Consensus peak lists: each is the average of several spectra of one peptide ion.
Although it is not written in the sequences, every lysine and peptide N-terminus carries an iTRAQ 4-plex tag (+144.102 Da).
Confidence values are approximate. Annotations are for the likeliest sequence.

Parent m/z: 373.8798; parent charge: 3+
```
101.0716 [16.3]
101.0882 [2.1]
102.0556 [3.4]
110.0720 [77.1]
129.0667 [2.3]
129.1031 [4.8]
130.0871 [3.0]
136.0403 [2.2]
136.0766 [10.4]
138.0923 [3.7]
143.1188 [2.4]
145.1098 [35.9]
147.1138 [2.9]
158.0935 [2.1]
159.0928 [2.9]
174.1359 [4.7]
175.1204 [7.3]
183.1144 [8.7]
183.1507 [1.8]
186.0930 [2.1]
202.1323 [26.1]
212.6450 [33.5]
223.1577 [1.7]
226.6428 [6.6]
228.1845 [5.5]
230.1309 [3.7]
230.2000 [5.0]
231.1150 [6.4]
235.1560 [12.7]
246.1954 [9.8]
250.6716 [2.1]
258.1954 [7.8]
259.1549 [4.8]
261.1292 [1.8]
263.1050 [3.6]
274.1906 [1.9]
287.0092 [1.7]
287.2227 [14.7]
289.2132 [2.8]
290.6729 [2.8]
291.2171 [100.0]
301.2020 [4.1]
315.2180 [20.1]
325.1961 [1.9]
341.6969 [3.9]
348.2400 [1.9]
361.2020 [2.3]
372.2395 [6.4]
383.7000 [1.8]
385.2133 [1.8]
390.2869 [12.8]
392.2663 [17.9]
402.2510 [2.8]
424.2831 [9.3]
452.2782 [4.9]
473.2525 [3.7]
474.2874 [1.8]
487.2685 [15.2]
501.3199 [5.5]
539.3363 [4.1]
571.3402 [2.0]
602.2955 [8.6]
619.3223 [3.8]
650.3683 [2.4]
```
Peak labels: 291.2171 y1, 390.2869 y2, 258.1954 b1, 372.2395 b2, 487.2685 b3, 602.2955 b4, 274.1906 y1-NH3, 501.3199 y3-NH3, 230.2000 a1, 101.0716 immonium Q, 145.1098 cleaved tag
Match: LNDDQVK
Assignment confidence: 99%
PTMs: only the fixed ones; Theoretical neutral mass: 1118.6175 Da; Bonds covered: 6 of 6; From protein: Endoplasmic reticulum-resident calcium binding protein (ERC, Q8IIR7); Residues: 44-50; Organism: Plasmodium falciparum

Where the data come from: Biological source: Plasmodium falciparum. Fragmented using HCD.